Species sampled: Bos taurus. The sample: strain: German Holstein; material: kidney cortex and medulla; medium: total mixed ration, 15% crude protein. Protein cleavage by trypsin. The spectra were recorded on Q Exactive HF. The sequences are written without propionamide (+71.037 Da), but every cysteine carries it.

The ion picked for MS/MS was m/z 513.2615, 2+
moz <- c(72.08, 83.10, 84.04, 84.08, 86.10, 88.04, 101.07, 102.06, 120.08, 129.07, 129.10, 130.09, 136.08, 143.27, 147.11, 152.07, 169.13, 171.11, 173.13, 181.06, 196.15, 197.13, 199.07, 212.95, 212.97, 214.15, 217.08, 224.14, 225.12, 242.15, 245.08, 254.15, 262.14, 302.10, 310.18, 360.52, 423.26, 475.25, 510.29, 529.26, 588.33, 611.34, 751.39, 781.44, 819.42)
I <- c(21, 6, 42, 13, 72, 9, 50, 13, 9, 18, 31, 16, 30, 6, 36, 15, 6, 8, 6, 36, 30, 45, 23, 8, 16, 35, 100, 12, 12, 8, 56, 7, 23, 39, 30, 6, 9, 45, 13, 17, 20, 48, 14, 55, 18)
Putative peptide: DEGITSLYK
Confidence: near certain
Monoisotopic mass: 1024.5077 Da | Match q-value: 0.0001 | From protein: Mitochondrial carnitine/acylcarnitine carrier protein (SLC25A20, Q3SZA4) | Residues: 259-267 | Measured neutral mass: 1024.508 Da | Order not shown by the fragments: D1-E2
Ions assigned:
E-H2O immonium	84.04
K-NH3 immonium	84.08
L/I immonium	86.10
a1	88.04
E immonium	102.06
y1-H2O	129.10
y1-NH3	130.09
Y immonium	136.08
y1	147.11
internal GI	171.11
a2	217.08
b2	245.08
b3	302.10
y2	310.18
y3	423.26
y4	510.29
y5	611.34
y7	781.44